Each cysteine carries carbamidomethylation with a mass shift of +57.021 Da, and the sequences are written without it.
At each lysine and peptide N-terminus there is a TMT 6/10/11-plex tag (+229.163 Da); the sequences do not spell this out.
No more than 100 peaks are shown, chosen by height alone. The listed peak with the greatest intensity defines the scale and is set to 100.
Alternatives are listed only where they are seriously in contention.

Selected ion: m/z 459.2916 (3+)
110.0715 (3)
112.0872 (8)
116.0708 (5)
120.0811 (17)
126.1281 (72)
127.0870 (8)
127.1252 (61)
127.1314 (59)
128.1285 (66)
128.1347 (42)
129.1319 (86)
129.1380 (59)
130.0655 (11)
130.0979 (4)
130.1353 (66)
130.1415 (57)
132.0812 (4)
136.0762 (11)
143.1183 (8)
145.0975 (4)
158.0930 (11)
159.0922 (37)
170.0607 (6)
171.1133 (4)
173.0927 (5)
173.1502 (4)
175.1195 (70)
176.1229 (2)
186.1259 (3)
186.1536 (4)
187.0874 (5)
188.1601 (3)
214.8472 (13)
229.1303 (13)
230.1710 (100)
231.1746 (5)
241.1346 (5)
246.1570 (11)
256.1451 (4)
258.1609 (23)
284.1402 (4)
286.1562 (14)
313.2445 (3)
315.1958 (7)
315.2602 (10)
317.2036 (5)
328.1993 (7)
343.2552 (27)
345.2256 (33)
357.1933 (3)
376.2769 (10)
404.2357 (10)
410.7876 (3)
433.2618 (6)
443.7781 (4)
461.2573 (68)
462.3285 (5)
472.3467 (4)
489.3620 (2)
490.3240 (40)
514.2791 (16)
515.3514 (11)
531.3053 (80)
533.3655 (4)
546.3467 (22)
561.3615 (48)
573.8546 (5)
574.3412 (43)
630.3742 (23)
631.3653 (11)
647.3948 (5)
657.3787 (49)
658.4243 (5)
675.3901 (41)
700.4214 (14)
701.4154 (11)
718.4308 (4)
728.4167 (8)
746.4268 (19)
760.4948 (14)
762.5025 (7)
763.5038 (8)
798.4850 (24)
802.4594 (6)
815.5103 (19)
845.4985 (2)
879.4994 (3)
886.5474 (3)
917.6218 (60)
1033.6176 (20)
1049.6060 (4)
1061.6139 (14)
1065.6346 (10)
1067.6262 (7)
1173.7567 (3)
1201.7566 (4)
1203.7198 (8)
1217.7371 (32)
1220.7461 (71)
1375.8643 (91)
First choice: LFAPWKR
Estimated confidence: 95%
Chemical formula: C62[13C]8H108N14[15N]2O12; Matched intensity: 55%; Backbone bonds with an ion: 4 of 6; Organism: Homo sapiens; Neutral mass: 1374.853 Da; Order not fixed by the main ion series: P4-K6
Assignments:
112.0872,R-NH3 immonium
120.0811,F immonium
126.1281,tag reporter
127.1252,tag reporter
127.1314,tag reporter
128.1285,tag reporter
128.1347,tag reporter
129.1319,tag reporter
129.1380,tag reporter
130.1353,tag reporter
130.1415,tag reporter
158.0930,y1-NH3
159.0922,W immonium
175.1195,y1
176.1229,y1+i
230.1710,intact tag
231.1746,intact tag+i
315.2602,a1
343.2552,b1
443.7781,y5^2
462.3285,a2
490.3240,b2
515.3514,y2-NH3
533.3655,a3
561.3615,b3
798.4850,y4-NH3
815.5103,y4
886.5474,y5
1033.6176,y6
1173.7567,a6
1201.7566,b6
1375.8643,parent

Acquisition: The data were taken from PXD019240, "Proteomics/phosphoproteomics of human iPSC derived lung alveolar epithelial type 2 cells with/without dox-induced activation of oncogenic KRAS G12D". Sampled organism(s): Homo sapiens. Recorded for this sample: strain: iPSC line with NKX2-1 GFP and SFTPC tdTomato reporters; material: iPSC-derived alveolar epithelial type 2 cells; genotype: doxycycline-inducible KRAS G12D in AAVS1; extract: whole proteome; tmt mix: doxycycline vs vehicle. The digesting enzyme was trypsin. Spectra were acquired on Q Exactive HF-X. Note that fragments of known charge are reported as if singly charged.